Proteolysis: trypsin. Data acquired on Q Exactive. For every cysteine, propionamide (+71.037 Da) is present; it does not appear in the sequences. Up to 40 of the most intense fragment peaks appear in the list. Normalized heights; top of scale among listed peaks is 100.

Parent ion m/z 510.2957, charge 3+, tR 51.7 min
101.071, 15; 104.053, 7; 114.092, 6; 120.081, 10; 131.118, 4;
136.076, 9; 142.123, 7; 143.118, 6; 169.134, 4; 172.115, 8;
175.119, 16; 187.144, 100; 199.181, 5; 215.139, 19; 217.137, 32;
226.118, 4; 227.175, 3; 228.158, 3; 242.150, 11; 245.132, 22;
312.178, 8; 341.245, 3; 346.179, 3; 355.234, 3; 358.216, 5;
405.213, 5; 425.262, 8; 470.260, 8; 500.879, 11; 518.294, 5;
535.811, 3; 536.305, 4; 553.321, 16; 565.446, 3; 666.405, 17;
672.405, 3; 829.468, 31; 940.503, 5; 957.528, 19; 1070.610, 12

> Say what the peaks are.
175.119 y1 +R | 312.178 y2 +H | 425.262 y3 +I | 553.321 y4 +Q | 666.405 y5 +L | 829.468 y6 +Y | 957.528 y7 +Q | 1070.610 y8 +L | 535.811 y8 2+ | 215.139 b2 +TI | 346.179 b3 +M | 940.503 y7-NH3 | 187.144 a2 | 199.181 int. LL-CO | 217.137 int. IM-CO | 227.175 int. LL | 242.150 int. LQ | 245.132 int. IM | 355.234 int. LLQ | 358.216 int. IML | 405.213 int. LQY | 518.294 int. LLQY | 101.071 immonium Q | 104.053 immonium M | 136.076 immonium Y

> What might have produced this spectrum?
TIMLLQYLQIHR, probability 99%

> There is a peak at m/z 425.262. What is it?
m/z 425.262 is labelled y3, which refers to the last 3 residues (IHR), charge 1+.